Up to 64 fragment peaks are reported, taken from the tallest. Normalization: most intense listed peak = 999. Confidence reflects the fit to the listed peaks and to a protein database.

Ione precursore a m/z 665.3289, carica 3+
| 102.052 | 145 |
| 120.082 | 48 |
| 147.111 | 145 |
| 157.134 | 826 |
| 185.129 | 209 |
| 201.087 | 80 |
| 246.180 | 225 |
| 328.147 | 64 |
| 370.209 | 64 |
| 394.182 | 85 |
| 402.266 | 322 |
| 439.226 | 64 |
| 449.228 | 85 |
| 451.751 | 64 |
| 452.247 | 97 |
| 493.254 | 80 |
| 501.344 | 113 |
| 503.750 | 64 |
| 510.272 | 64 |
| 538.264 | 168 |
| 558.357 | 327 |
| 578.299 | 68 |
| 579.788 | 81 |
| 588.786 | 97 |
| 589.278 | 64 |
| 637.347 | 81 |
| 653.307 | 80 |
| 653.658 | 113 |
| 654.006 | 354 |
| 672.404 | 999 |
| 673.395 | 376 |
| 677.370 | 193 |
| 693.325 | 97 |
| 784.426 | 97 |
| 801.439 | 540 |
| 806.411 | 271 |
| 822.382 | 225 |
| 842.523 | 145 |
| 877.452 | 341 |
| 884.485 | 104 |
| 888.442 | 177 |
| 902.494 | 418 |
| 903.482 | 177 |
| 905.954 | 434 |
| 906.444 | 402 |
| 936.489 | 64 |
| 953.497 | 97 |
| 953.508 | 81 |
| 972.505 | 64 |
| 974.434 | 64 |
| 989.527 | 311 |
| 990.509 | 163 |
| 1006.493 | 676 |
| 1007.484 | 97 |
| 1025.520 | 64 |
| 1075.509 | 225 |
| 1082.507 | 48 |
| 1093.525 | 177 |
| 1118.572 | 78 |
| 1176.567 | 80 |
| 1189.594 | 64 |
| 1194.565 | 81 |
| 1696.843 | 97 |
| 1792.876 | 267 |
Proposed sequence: KKDLEAESSSWEVSEAAK (prob. 60%)
Neutral mass: 1992.965 Da
Peak labels:
* 147.111 = y_1 +K
* 1006.493 = y_9
* 503.750 = y_9 2+
* 1093.525 = y_10 +S
* 1075.509 = b_10
* 538.264 = b_10 2+

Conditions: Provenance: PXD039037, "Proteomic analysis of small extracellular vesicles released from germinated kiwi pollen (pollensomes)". The sample originates from Actinidia chinensis. Extracellular vesicles (pollensomes) were isolated from the medium of kiwi pollen germinated in vitro and profiled by proteomics. The aim was to characterise the vesicle proteome and its markers such as ALIX homolog. The sample: material: extracellular vesicles from pollen; treatment: germinated pollen; medium: germination medium (10% sucrose, boric acid, calcium nitrate). Protease used: trypsin. Data were collected on TripleTOF 6600.